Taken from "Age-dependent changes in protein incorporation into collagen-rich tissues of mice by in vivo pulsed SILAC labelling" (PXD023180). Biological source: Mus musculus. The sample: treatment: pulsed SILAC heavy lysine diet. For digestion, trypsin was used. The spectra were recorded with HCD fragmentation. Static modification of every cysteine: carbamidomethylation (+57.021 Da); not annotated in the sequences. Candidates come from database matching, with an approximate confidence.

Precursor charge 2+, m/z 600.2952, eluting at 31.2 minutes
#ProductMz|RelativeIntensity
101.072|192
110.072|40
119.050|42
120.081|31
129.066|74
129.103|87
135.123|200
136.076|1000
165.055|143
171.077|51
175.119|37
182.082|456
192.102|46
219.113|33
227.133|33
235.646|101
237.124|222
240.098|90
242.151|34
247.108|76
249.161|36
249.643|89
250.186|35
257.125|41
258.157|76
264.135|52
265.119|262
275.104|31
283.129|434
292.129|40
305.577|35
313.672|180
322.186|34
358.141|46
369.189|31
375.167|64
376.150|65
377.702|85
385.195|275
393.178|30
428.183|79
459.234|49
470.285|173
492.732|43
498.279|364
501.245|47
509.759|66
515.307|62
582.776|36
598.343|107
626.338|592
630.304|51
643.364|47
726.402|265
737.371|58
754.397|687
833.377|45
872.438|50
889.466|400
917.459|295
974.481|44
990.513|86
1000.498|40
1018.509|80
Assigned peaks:
  182.082 y1 +Y
  283.129 y2 +T
  385.195 b4
  498.279 b5 +I
  249.643 b5^2+
  626.338 b6 +Q
  313.672 b6^2+
  754.397 b7 +Q
  377.702 b7^2+
  917.459 b8 +Y
  459.234 b8^2+
  1018.509 b9 +T
  509.759 b9^2+
  265.119 y2-18
  428.183 y3-18
  737.371 b7-17
  369.189 b7-17^2+
  1000.498 b9-18
  501.245 b9-17^2+
  470.285 a5
  598.343 a6
  726.402 a7
  889.466 a8
  990.513 a9
  242.151 int IQ
  257.125 int QQ
  264.135 int QY-28
  292.129 int QY
  375.167 int QYT-18
  393.178 int QYT
  101.072 Imm-Q
  136.076 Imm-Y
Peptide: RGGNIQQYTY
Match probability: 0.99
Molecular formula: C52H78N16O17 | Monoisotopic mass: 1198.5731 Da | Precursor error: +2.3 ppm | Species: Mus musculus | Precursor neutral mass: 1198.576 Da | Order not shown by the fragments: R1-N4